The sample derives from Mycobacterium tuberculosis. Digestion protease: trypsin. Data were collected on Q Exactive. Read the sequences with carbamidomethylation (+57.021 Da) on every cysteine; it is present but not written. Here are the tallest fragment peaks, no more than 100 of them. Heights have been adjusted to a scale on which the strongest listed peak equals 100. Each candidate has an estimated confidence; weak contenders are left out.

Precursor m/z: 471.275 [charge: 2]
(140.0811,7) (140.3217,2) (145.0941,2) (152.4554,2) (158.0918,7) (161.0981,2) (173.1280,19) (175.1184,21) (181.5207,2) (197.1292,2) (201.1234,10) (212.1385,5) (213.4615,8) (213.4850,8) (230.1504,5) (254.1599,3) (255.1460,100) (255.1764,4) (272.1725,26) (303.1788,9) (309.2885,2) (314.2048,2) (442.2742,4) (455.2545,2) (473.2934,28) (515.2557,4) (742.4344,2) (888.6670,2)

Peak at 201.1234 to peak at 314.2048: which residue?
Between the peaks lies a gap of 113.0814, matching leucine or isoleucine (L/I), for which the residue mass is 113.0841.

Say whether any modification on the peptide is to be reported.
None.

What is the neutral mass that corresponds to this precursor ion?
940.535 Da, the result of (m/z minus 1.00728) times 2.

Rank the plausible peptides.
1) TVLIPDQR [99%]

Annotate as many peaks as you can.
175.12 = y1, 303.18 = y2, 515.26 = y4, 201.12 = b2, 314.20 = b3, 158.09 = y1-NH3, 173.13 = a2

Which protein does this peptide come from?
Quinolinate synthase (nadA, P9WJK1), residues 104 to 111.

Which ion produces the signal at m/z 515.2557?
m/z 515.2557 = y4; the last 4 residues (PDQR), charge 1+.